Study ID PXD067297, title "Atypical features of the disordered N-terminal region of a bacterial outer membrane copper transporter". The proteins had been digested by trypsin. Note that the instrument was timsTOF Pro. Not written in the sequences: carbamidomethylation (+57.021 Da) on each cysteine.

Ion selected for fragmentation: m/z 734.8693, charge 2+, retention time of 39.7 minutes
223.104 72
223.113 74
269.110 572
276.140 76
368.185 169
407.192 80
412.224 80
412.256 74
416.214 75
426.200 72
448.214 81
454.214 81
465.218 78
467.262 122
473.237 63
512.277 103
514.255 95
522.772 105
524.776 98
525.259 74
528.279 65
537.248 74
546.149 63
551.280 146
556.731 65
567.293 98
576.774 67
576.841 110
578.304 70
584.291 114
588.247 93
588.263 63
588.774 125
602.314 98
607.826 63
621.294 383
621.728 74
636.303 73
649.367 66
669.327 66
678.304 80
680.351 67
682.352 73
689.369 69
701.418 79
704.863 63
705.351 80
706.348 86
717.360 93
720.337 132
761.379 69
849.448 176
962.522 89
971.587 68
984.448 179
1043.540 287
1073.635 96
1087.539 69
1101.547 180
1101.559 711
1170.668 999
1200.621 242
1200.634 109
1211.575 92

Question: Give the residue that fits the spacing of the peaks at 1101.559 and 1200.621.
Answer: The residue matching the gap of 99.062 is valine (V), residue mass 99.068.

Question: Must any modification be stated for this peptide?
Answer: No, none.

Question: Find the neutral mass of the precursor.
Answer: The m/z less the proton mass (1.00728), all multiplied by 2, is 1467.724 Da.

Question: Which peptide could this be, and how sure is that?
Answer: KYDDVLPNVGVSY
Est. probability: 0.99

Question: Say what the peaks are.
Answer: 1101.56 = b10 | 269.11 = y2 | 621.29 = b5 | 1200.62 = b11 | 368.19 = y3 | 551.28 = b10(2+) | 467.26 = int PNVGV | 522.77 = b9(2+) | 514.26 = b9-17(2+) | 717.36 = y7-18 | 407.19 = b3 | 416.21 = b7(2+) | 473.24 = b8(2+)

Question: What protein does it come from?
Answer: TonB-dependent receptor (CCNA_00210, A0A0H3C4Q2), residues 548 to 560.

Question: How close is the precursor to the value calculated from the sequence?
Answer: Error -0.3 ppm vs. calculated m/z 734.8696.

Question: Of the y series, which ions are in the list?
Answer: y2 and y3.